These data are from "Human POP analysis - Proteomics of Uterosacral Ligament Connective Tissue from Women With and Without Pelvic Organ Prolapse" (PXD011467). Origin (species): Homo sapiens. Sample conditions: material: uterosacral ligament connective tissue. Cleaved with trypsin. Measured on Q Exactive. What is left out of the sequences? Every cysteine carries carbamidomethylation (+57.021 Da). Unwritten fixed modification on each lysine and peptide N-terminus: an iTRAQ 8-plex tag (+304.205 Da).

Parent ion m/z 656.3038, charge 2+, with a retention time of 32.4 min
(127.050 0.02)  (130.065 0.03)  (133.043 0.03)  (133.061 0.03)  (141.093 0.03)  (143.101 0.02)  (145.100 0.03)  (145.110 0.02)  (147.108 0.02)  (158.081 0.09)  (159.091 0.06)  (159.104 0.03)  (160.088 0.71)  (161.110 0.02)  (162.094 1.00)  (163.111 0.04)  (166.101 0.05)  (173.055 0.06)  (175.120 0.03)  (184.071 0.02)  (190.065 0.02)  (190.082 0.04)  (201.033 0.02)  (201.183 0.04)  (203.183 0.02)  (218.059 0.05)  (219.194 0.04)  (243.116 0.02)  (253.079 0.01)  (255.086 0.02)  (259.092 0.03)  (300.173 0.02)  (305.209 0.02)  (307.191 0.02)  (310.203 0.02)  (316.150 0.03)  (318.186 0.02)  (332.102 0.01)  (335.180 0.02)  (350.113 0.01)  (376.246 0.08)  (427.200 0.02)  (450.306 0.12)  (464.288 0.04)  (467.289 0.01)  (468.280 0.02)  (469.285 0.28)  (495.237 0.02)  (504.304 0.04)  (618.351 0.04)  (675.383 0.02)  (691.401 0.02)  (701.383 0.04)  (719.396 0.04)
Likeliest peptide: AQNTWGCGN (85%)
Mods: only the fixed ones | Elemental formula: C47[13C]7H82N17[15N]O18S | Theoretical neutral mass: 1310.5980 Da | Cleavages seen: 7 of 8 | Source protein: Prelamin-A/C (LMNA, P02545) | Protein positions: 516-524 | Protein's organism: Homo sapiens | Peptide ends: one end was not made by the enzyme
Fragment matches: y1 133.061 | y2 190.082 | y3 350.113 | b1 376.246 | b2 504.304 | b3 618.351 | b4 719.396 | y2-NH3 173.055 | y3-H2O 332.102 | b4-H2O 701.383 | a4 691.401 | imm. C(cam) 133.043 | imm. W 159.091